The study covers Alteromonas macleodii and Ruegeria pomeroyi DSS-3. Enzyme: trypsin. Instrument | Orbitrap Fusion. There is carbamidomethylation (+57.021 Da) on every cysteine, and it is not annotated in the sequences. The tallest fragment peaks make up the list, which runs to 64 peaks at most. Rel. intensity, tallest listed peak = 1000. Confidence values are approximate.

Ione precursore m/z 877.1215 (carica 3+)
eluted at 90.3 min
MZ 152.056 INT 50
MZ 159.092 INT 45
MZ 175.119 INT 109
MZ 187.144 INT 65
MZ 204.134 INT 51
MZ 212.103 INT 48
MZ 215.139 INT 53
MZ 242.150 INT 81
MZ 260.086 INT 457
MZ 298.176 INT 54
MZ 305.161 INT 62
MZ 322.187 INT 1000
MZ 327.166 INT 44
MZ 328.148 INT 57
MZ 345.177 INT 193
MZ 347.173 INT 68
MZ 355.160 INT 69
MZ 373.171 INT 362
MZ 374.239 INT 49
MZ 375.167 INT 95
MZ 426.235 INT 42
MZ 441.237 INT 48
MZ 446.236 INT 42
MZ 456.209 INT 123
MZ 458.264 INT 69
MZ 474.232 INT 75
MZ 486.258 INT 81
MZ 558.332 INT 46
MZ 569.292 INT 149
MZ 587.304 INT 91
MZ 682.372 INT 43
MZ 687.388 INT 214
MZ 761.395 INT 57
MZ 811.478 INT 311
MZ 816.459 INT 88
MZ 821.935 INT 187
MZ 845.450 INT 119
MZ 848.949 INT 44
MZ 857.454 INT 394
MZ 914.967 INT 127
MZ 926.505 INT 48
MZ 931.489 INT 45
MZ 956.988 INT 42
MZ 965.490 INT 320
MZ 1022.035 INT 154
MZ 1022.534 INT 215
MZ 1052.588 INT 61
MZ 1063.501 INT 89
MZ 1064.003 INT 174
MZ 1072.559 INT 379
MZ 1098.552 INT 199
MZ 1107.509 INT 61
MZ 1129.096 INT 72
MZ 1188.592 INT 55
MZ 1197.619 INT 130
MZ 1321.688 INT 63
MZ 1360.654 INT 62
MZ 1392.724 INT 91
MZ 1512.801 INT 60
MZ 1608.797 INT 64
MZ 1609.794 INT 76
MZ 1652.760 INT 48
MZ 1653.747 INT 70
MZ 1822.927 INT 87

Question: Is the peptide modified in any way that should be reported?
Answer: No.

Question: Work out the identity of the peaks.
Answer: 175.119 [y1] | 187.144 [IT-CO internal] | 215.139 [IT internal] | 260.086 [b3] | 305.161 [y2-NH3] | 322.187 [y2] | 345.177 [a4] | 355.160 [b4-H2O] | 373.171 [b4] | 486.258 [b5] | 569.292 [b6-H2O] | 587.304 [b6] | 682.372 [b7-H2O] | 687.388 [y12++] | 761.395 [y7] | 821.935 [y15++] | 848.949 [y16-NH3++] | 857.454 [y16++] | 914.967 [y17++] | 956.988 [y18-NH3++] | 965.490 [y18++] | 1022.035 [y19++] | 1022.534 [y19++ 13C] | 1072.559 [y20++] | 1129.096 [y21++]

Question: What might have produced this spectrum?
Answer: SGDLITITDAPGDKTNIRPAGVDFR 99%
Another precursor seems to contribute: GVMQSPGGYVYEGDWADGQKEGLGK, 3+, precursor 876.74. Ions: 204.134 [y2] | 374.239 [y4] | 816.459 [y8] | 931.489 [y9] | 1188.592 [y11] | 1360.654 [y13] | 1652.760 [y15]